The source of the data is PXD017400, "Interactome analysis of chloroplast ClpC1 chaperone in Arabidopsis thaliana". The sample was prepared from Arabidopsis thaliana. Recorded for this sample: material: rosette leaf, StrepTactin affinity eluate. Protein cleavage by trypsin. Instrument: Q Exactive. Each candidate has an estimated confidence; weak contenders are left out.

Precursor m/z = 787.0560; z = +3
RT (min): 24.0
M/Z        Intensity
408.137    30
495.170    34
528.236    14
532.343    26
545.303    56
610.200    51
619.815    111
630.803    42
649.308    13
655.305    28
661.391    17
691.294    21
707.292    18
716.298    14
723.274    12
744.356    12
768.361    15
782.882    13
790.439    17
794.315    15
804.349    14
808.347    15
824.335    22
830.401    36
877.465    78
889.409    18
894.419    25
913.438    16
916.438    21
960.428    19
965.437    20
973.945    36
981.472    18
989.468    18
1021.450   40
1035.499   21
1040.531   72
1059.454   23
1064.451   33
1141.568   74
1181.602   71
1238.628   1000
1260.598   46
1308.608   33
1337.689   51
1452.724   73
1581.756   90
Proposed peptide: VVTIDSYEDVPTYSEESLK[+57.0215]K
P(correct): 0.65
Close rivals: VVTIDSYEDVPTYSEESLKK[+57.0215] (0.05); anything else (0.30)
Observed mass: 2358.146 Da
Peak assignments for the first candidate: 1238.628 y(10) | 619.815 y(10) 2+ | 1581.756 y(13) | 877.465 y(7) | 1141.568 y(9) | 1452.724 y(12) | 1040.531 y(8) | 1337.689 y(11) | 973.945 y(16) 2+ | 495.170 internal DSYE | 532.343 y(4) | 916.438 y(15) 2+ | 965.437 y(16)-NH3 2+ | 707.292 internal PTYSEE | 790.439 y(6) | 661.391 y(5) | 782.882 y(13)-NH3 2+